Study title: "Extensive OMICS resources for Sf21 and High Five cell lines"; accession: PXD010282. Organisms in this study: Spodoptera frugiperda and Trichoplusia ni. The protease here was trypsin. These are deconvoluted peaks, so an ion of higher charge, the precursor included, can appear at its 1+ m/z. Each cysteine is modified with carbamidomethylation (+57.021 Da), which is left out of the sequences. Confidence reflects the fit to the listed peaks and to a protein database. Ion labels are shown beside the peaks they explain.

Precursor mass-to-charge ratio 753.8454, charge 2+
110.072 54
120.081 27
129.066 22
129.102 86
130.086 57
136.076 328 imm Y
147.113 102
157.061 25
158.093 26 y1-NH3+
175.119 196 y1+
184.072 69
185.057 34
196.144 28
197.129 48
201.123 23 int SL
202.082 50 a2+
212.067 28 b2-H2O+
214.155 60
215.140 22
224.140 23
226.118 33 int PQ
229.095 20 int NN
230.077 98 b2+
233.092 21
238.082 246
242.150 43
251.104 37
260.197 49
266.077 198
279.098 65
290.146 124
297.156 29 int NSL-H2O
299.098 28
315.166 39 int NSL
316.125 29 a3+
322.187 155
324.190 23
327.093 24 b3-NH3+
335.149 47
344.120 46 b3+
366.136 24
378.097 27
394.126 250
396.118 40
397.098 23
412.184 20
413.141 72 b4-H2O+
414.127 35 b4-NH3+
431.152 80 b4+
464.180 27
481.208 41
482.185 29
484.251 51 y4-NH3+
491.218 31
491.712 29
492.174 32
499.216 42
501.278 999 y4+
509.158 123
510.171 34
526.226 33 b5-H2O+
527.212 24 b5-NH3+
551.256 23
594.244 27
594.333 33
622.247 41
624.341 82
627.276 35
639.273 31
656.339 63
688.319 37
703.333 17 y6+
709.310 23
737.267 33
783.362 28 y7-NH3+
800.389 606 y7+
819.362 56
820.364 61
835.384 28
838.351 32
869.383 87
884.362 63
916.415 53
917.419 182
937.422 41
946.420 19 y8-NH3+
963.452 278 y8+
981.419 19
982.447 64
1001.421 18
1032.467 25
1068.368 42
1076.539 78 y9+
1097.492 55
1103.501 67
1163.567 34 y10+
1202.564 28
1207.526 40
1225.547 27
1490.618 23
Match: DNNSLYPSDPQTR
P(correct): 99%
Molecular formula: C62H95N19O25
Share of listed intensity explained: 46%
Backbone bonds with an ion: 8 of 12
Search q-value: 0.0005
Neutral mass: 1505.676 Da